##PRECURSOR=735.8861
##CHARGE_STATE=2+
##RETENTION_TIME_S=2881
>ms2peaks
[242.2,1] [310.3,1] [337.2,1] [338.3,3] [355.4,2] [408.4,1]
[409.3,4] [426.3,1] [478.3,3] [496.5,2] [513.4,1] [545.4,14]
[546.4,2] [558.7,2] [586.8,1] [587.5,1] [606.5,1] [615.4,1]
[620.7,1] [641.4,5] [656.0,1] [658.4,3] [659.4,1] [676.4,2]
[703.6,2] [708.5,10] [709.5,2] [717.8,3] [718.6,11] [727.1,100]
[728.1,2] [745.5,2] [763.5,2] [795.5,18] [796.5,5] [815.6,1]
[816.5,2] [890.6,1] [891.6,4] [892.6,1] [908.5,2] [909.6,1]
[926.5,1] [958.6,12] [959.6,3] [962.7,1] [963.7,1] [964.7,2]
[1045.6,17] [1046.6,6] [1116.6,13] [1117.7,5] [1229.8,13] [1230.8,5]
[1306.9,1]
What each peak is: y5 = 545.4, y6 +Y = 708.5, y7 +S = 795.5, y8 +Y = 958.6, y9 +S = 1045.6, y10 +A = 1116.6, y11 +I = 1229.8, b7 = 763.5, b3-NH3 = 338.3, b4-NH3 = 409.3, b5-NH3 = 496.5, b6-H2O = 658.4, precursor-H2O^2+ = 727.1, y5 M+1 = 546.4, y6 M+1 = 709.5, y7 M+1 = 796.5, y8 M+1 = 959.6, y9 M+1 = 1046.6, y10 M+1 = 1117.7, y11 M+1 = 1230.8
Plausible peptides:
  QIIASYSYPGMIK (confident, 99%)
Modified residues: none; Molecular formula: C68H107N15O19S; Error: -0.8 ppm; Share of listed intensity explained: 78%; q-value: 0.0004; Precursor neutral mass: 1469.758 Da; Order not shown by the fragments: Q1-I2, P9-K13

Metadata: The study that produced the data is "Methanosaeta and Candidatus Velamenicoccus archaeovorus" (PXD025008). Conditions of this sample: run type: fraction series; organism: Methanosaeta and Candidatus Velamenicoccus archaeovorus (enrichment culture); material: cells; medium: methanogenic medium with limonene as carbon source; fraction: gel slice 10. Proteolysis was carried out with trypsin. How were the spectra acquired? On LTQ Orbitrap Velos, using CID. The fragment scans are low resolution (about ±0.5 m/z).